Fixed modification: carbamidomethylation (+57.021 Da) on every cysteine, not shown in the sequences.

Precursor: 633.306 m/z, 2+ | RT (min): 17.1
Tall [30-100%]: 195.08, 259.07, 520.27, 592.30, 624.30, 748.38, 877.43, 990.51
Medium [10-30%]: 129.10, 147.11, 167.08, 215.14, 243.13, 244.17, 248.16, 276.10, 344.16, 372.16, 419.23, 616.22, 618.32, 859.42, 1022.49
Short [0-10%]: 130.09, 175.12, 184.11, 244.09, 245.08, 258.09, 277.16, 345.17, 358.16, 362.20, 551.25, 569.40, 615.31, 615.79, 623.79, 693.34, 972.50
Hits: {"QM[+15.9949]IEDLTGNTK": "near certain"}
Mods: oxidation on M2
Chemical formula: C51H88N14O21S
Theoretical neutral mass: 1264.5969 Da
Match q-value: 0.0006
Order not fixed by the main ion series: Q1-M2, D5-L6
Annotation:
* 129.10 = y1-H2O
* 130.09 = y1-NH3
* 147.11 = y1
* 215.14 = internal LT
* 243.13 = internal IE
* 245.08 = internal ED
* 248.16 = y2
* 258.09 = b2-H2O
* 259.07 = b2-NH3
* 276.10 = b2
* 345.17 = y3-NH3
* 358.16 = internal IED
* 362.20 = y3
* 372.16 = b3-NH3
* 419.23 = y4
* 520.27 = y5
* 624.30 = precursor-H2O²⁺
* 748.38 = y7
* 859.42 = y8-H2O
* 877.43 = y8
* 972.50 = y9-H2O
* 990.51 = y9

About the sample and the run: The proteins had been digested by trypsin. Fragmentation type: HCD.